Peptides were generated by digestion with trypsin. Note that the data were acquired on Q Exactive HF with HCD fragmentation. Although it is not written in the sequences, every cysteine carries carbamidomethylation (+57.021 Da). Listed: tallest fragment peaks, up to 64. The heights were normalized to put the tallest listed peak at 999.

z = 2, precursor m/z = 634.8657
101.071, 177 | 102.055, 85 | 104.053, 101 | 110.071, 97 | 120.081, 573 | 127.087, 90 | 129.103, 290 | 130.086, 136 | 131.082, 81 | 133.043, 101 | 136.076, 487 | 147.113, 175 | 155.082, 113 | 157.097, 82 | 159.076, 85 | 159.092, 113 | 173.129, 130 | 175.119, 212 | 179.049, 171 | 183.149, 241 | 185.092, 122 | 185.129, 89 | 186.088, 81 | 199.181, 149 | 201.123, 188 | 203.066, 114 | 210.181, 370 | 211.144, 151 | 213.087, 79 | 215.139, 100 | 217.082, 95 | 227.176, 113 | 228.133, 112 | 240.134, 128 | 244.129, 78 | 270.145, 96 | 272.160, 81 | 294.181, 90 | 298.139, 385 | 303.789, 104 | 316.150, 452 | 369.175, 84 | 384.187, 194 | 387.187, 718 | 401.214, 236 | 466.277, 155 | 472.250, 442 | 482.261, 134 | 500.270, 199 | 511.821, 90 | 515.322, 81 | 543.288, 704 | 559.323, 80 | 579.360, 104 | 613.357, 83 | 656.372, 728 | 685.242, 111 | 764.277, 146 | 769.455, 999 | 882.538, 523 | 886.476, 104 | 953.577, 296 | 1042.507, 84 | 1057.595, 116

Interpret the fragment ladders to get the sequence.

The precursor ion (m/z 634.8657, charge 2+) has a neutral mass of 1267.717 Da.

Stepping through the y ions from the C-terminus, beginning from water plus a proton (19.018):
y1 175.119: +156.101 = R
y3 401.214: +226.095 = perhaps E + P (order unknown)
y4 472.250: +71.036 = A
y5 543.288: +71.038 = A
y6 656.372: +113.084 = L/I
y7 769.455: +113.083 = L/I
y8 882.538: +113.083 = L/I
y9 953.577: +71.039 = A
Whole peptide (MH+) minus the last y ion: 315.15 = an unresolved gap

The b-ion series, read from the N-terminus, with a start of 1.007 (one proton):
b2 203.066: +202.059 = perhaps A + M, or D + S (order unknown)
b3 316.150: +113.084 = L/I
b4 387.187: +71.037 = A
b5 500.270: +113.083 = L/I
b6 613.357: +113.087 = L/I

Sequence with mass gaps: [202.059 Da]LALLLAA[226.095 Da]R. Mass does not tell L from I, so L stands for either.

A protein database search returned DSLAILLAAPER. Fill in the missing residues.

Gap 202.059 -> DS (202.059)
Gap 226.095 -> PE (226.095)
The peptide's calculated mass is 1267.714 Da.

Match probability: 99%
Explained peaks:
ion	m/z
y1	175.119
y3	401.214
y4	472.250
y5	543.288
y6	656.372
y7	769.455
y8	882.538
y9	953.577
b2	203.066
b3	316.150
b4	387.187
b5	500.270
b6	613.357
y3-17	384.187
b3-18	298.139
b4-18	369.175
b5-18	482.261
internal SL-28	173.129
internal LA	185.129
internal IL-28	199.181
internal SL	201.123
internal IL	227.176
internal AAP	240.134
internal SLA	272.160
imm(E)	102.055